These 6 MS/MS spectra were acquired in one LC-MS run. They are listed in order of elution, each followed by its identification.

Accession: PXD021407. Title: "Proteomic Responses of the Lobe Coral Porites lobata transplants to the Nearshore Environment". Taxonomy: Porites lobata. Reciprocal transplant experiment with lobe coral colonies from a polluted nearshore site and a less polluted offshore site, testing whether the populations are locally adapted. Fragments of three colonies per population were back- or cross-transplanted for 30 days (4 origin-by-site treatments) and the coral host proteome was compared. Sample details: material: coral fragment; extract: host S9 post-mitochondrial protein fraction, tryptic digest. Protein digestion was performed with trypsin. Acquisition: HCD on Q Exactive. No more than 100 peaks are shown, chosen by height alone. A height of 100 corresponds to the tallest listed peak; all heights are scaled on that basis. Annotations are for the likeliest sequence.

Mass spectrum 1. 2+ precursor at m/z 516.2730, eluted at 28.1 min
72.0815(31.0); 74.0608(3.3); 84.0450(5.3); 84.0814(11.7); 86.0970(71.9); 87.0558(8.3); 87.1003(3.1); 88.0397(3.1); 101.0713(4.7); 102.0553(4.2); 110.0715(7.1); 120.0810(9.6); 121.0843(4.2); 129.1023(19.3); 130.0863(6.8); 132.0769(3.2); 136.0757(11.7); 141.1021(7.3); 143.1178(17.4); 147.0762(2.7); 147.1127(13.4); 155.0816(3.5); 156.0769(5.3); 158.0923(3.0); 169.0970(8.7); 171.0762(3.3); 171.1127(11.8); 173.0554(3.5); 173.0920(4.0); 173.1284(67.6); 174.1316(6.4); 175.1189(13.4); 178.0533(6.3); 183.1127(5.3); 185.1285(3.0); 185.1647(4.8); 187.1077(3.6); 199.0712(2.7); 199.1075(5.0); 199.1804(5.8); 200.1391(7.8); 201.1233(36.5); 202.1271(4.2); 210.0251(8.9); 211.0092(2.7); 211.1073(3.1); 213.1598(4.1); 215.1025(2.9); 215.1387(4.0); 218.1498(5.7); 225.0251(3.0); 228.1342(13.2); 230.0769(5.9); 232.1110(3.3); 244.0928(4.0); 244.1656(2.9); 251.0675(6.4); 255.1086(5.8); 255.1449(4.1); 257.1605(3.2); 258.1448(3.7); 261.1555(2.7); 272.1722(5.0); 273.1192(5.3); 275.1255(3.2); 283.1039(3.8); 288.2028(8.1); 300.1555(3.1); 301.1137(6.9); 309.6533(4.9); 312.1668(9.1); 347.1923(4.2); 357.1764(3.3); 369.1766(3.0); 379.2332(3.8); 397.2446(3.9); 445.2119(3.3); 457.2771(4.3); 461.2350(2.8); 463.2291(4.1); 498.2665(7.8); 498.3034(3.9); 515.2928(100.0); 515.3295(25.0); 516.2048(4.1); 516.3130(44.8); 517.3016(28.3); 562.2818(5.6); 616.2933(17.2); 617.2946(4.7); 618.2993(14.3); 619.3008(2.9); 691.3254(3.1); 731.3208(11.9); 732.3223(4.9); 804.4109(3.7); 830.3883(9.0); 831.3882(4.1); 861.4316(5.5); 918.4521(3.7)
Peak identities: 74.0608 = T immonium, 84.0450 = E-H2O immonium, 84.0814 = K-NH3 immonium, 86.0970 = L/I immonium, 87.0558 = N immonium, 87.1003 = L/I immonium isotope, 102.0553 = E immonium, 129.1023 = y1-H2O+, 130.0863 = y1-NH3+, 147.1127 = y1+, 200.1391 = a2+, 211.1073 = b2-NH3+, 228.1342 = b2+, 261.1555 = y2+, 357.1764 = b3+, 461.2350 = y4+, 562.2818 = y5+, 804.4109 = y7+, 918.4521 = y8+
Proposed sequence: LNELTEANK, 0.99
PTMs: none
Molecular formula: C43H74N12O17
Protein's organism: Porites lobata
Precursor neutral mass: 1030.531 Da
Order not shown by the fragments: E6-A7

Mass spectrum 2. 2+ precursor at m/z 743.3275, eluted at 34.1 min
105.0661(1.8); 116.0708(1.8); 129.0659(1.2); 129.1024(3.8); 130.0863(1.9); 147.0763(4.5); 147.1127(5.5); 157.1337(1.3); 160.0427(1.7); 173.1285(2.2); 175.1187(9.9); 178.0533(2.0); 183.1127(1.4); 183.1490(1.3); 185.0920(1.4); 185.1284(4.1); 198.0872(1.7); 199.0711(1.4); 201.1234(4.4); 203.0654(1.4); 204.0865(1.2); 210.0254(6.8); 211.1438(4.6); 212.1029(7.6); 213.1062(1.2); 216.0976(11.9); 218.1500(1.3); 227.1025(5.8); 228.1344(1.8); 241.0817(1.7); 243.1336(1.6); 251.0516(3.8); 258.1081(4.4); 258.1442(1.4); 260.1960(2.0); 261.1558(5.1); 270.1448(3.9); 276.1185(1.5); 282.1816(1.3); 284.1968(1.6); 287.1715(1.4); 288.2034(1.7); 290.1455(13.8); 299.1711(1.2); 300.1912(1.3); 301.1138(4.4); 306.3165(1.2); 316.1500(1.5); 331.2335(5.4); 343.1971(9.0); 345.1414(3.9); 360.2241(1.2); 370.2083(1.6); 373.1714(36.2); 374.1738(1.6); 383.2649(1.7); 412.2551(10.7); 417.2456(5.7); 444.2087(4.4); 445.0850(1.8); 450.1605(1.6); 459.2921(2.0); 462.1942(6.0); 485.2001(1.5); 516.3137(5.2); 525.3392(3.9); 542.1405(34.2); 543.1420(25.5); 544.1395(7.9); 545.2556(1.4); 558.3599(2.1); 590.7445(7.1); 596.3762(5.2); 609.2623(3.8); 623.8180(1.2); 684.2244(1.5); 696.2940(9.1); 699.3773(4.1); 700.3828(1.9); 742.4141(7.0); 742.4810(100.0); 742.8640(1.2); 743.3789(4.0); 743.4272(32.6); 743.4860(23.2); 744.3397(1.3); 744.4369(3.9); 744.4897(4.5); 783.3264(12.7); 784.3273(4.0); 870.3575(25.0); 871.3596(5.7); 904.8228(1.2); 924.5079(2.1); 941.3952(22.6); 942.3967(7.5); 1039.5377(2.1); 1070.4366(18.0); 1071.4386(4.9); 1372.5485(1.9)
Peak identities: 173.1285 = a2+, 175.1187 = y1+, 183.1127 = b2-H2O+, 201.1234 = b2+, 270.1448 = b3-H2O+, 290.1455 = y2+, 345.1414 = int. SQE, 462.1942 = y4+, 545.2556 = b5+, 590.7445 = y11-H2O++, 609.2623 = y5+, 696.2940 = y6+, 783.3264 = y7+, 784.3273 = y7+ isotope, 870.3575 = y8+, 871.3596 = y8+ isotope, 941.3952 = y9+, 942.3967 = y9+ isotope, 1070.4366 = y10+, 1071.4386 = y10+ isotope, 1372.5485 = y13+
Proposed sequence: LSSQEASSSFGDDR, 0.99
PTMs: none
Molecular formula: C59H92N18O27
Protein's organism: Porites lobata
Precursor neutral mass: 1484.640 Da
Order not shown by the fragments: S3-Q4, G11-D12

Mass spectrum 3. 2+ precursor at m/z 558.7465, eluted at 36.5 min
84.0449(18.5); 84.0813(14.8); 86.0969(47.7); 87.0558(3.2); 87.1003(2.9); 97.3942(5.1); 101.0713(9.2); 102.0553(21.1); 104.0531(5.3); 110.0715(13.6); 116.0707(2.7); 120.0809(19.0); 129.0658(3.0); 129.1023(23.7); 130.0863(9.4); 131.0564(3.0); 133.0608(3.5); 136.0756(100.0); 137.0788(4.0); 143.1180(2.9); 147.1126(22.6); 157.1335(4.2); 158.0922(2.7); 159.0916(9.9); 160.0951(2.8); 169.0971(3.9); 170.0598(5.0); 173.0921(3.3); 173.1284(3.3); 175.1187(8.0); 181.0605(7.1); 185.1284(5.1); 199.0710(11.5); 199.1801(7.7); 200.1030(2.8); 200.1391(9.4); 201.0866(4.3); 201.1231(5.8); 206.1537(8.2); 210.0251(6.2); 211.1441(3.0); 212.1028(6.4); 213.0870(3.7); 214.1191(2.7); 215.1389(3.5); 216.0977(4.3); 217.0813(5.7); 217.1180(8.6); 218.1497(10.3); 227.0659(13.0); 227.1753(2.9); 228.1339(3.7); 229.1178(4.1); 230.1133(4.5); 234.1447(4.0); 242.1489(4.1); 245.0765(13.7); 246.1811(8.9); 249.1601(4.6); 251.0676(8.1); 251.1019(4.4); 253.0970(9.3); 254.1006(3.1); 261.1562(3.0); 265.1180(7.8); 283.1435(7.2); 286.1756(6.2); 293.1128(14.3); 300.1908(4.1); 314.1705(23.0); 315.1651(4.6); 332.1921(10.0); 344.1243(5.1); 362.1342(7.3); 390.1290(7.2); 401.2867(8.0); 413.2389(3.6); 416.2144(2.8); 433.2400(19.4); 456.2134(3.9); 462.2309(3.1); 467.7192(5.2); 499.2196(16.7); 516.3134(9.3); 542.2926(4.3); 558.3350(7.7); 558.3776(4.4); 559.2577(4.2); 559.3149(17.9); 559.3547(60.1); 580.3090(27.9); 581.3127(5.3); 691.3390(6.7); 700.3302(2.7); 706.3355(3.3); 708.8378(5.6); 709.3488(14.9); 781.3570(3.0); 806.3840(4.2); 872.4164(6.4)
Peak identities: 84.0449 = E-H2O immonium, 84.0813 = K-NH3 immonium, 87.0558 = N immonium, 102.0553 = a1+, 120.0809 = F immonium, 129.1023 = y1-H2O+, 130.0863 = y1-NH3+, 136.0756 = Y immonium, 137.0788 = Y immonium isotope, 147.1126 = y1+, 200.1391 = y2-H2O+, 201.1231 = y2-NH3+, 217.0813 = a2+, 218.1497 = y2+, 227.0659 = b2-H2O+, 245.0765 = b2+, 315.1651 = y3-NH3+, 332.1921 = y3+, 390.1290 = b3-H2O+, 416.2144 = y4-NH3+, 433.2400 = y4+, 580.3090 = y5+, 581.3127 = y5+ isotope, 691.3390 = y6-H2O+, 709.3488 = y6+, 872.4164 = y7+
Proposed sequence: EDYEFTNAK, 0.99
PTMs: none
Molecular formula: C49H69N11O19
Precursor neutral mass: 1115.478 Da
Order not shown by the fragments: E1-D2

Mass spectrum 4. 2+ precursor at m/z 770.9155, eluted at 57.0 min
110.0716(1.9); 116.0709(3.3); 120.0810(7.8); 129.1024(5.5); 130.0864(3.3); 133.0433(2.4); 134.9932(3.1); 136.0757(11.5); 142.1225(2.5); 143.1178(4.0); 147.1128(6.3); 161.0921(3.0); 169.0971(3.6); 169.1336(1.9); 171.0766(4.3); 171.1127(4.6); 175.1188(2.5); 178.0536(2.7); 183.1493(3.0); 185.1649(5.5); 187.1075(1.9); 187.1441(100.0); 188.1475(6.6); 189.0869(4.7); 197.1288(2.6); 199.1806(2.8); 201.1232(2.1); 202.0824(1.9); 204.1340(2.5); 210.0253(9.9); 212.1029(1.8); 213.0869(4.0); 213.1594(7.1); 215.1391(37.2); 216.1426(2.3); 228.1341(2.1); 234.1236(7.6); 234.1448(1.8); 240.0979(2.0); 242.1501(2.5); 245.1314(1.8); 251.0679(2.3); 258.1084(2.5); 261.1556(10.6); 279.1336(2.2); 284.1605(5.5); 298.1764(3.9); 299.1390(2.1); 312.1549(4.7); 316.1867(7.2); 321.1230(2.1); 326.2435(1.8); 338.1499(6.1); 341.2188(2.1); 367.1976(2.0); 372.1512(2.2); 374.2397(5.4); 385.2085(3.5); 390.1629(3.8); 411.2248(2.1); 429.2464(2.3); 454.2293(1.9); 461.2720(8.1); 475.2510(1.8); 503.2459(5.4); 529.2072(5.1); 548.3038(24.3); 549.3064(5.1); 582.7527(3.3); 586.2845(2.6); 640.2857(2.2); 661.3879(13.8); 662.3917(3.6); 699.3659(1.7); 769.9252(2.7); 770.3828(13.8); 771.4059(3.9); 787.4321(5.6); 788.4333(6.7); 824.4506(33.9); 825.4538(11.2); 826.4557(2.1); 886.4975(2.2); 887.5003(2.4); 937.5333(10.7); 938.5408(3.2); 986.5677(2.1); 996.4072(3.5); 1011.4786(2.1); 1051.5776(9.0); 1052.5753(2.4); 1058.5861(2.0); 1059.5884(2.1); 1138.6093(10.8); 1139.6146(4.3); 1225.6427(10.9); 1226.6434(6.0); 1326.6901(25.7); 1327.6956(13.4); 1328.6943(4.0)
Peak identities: 129.1024 = y1-H2O+, 130.0864 = y1-NH3+, 136.0757 = Y immonium, 143.1178 = int. LG-CO, 147.1128 = y1+, 161.0921 = int. TS-CO, 171.0766 = int. TS-H2O, 171.1127 = int. LG, 187.1075 = y2-NH3+, 187.1441 = a2+, 188.1475 = a2+ isotope, 189.0869 = int. TS, 197.1288 = b2-H2O+, 201.1232 = int. IS, 202.0824 = int. SN, 204.1340 = y2+, 215.1391 = b2+, 216.1426 = b2+ isotope, 228.1341 = int. NI, 261.1556 = y3+, 298.1764 = b3-H2O+, 316.1867 = b3+, 374.2397 = y4+, 385.2085 = b4-H2O+, 390.1629 = int. TSSN, 461.2720 = y5+, 548.3038 = y6+, 549.3064 = y6+ isotope, 586.2845 = b6-H2O+, 661.3879 = y7+, 662.3917 = y7+ isotope, 699.3659 = b7-H2O+, 824.4506 = y8+, 825.4538 = y8+ isotope, 826.4557 = y8+ 2nd isotope, 937.5333 = y9+, 938.5408 = y9+ isotope, 1051.5776 = y10+, 1052.5753 = y10+ isotope, 1138.6093 = y11+, 1139.6146 = y11+ isotope, 1225.6427 = y12+, 1226.6434 = y12+ isotope, 1326.6901 = y13+, 1327.6956 = y13+ isotope, 1328.6943 = y13+ 2nd isotope
Proposed sequence: TITSSNIYISSLGGK, 0.99
PTMs: none
Molecular formula: C67H113N17O24
Protein's organism: Porites lobata
Precursor neutral mass: 1539.816 Da
Order not shown by the fragments: T1-I2

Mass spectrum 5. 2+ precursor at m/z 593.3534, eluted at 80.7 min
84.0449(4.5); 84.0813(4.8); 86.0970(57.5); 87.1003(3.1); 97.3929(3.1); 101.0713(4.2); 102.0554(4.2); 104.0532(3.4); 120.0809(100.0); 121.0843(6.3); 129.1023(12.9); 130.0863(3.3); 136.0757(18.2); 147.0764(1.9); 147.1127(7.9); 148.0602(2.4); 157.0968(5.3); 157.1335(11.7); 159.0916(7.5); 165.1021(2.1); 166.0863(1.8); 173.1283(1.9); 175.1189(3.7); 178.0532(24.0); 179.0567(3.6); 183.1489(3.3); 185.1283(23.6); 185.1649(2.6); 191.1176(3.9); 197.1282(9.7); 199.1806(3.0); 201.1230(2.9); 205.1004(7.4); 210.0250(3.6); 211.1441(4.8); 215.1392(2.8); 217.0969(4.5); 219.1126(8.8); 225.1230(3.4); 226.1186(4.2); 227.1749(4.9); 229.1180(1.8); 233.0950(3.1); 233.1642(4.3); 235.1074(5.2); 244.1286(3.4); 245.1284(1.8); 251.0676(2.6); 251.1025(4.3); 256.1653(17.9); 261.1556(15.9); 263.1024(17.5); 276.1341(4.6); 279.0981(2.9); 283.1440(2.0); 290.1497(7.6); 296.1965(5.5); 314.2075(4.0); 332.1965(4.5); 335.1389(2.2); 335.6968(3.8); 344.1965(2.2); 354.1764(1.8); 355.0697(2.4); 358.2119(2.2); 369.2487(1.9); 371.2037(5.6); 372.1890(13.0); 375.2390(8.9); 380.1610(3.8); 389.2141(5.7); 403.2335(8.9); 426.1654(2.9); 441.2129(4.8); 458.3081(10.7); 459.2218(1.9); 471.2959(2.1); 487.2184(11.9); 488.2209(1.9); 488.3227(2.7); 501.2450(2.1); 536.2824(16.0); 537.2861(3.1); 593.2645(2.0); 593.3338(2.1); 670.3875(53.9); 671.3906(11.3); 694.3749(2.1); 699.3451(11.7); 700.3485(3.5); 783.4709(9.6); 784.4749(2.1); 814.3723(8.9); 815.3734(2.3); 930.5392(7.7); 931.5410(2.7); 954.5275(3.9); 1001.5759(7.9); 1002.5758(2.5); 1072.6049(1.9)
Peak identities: 86.0970 = L/I immonium, 87.1003 = L/I immonium isotope, 120.0809 = F immonium, 121.0843 = F immonium isotope, 157.1335 = a2+, 175.1189 = y1+, 183.1489 = int. IP-CO, 185.1283 = b2+, 191.1176 = int. AF-CO, 199.1806 = int. LL-CO, 201.1230 = int. DL-CO, 211.1441 = int. IP, 219.1126 = int. AF, 227.1749 = int. LL, 229.1180 = int. DL, 256.1653 = b3+, 290.1497 = int. AAF, 332.1965 = int. AFI, 335.6968 = y6++, 358.2119 = int. FIP, 375.2390 = a4+, 403.2335 = b4+, 458.3081 = y4+, 670.3875 = y6+, 671.3906 = y6+ isotope, 783.4709 = y7+, 784.4749 = y7+ isotope, 930.5392 = y8+, 931.5410 = y8+ isotope, 1001.5759 = y9+, 1002.5758 = y9+ isotope, 1072.6049 = y10+
Proposed sequence: LAAFIPDLLGR, 0.99
PTMs: none
Molecular formula: C56H92N14O14
Protein's organism: Porites lobata
Precursor neutral mass: 1184.692 Da
Order not shown by the fragments: P6-D7, L8-G10

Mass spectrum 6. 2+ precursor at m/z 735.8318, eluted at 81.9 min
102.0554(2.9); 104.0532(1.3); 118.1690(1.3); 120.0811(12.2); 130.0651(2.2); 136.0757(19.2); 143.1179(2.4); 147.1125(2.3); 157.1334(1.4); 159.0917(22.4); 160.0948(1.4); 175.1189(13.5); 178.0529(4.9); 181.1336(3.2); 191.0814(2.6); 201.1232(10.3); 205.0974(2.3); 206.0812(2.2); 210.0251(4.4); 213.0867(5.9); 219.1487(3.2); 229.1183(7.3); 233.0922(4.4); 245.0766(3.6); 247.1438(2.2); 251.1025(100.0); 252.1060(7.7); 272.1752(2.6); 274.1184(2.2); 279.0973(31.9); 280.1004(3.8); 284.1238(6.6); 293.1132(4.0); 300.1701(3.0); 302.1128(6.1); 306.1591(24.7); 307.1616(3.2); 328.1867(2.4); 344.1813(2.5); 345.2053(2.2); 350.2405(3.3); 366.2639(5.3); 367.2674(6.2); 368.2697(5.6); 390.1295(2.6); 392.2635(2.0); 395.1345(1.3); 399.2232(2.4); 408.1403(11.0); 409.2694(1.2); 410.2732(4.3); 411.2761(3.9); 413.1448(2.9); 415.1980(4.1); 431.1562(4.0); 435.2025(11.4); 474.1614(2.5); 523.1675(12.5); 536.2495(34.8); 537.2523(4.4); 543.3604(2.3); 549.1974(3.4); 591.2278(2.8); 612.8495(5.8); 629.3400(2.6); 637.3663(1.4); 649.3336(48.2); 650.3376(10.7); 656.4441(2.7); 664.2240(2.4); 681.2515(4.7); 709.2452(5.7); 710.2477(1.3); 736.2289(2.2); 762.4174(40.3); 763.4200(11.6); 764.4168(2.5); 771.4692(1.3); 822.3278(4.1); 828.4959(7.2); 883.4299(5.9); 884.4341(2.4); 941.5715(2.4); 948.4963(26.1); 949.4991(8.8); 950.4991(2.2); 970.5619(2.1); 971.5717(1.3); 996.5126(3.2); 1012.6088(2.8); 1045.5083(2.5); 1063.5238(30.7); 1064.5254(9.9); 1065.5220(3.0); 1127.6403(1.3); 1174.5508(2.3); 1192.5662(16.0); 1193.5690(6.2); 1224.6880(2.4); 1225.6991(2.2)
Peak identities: 102.0554 = E immonium, 104.0532 = M immonium, 136.0757 = Y immonium, 159.0917 = W immonium, 160.0948 = W immonium isotope, 175.1189 = y1+, 245.0766 = int. ED, 251.1025 = a2+, 252.1060 = a2+ isotope, 272.1752 = int. WL-CO, 274.1184 = int. DW-CO, 279.0973 = b2+, 280.1004 = b2+ isotope, 293.1132 = int. YE, 300.1701 = int. WL, 302.1128 = int. DW, 306.1591 = y2+, 307.1616 = y2+ isotope, 344.1813 = int. LTE, 390.1295 = b3-H2O+, 408.1403 = b3+, 413.1448 = int. EDW-H2O, 415.1980 = int. DWL, 431.1562 = int. EDW, 435.2025 = y3+, 523.1675 = b4+, 536.2495 = y4+, 537.2523 = y4+ isotope, 649.3336 = y5+, 650.3376 = y5+ isotope, 681.2515 = a5+, 709.2452 = b5+, 710.2477 = b5+ isotope, 762.4174 = y6+, 763.4200 = y6+ isotope, 764.4168 = y6+ 2nd isotope, 822.3278 = b6+, 948.4963 = y7+, 949.4991 = y7+ isotope, 950.4991 = y7+ 2nd isotope, 1045.5083 = y8-H2O+, 1063.5238 = y8+, 1064.5254 = y8+ isotope, 1065.5220 = y8+ 2nd isotope, 1174.5508 = y9-H2O+, 1192.5662 = y9+, 1193.5690 = y9+ isotope
Proposed sequence: DYEDWLLTEMR, 0.99
PTMs: none
Molecular formula: C65H95N15O22S
Protein's organism: Porites lobata
Precursor neutral mass: 1469.649 Da
Order not shown by the fragments: D1-Y2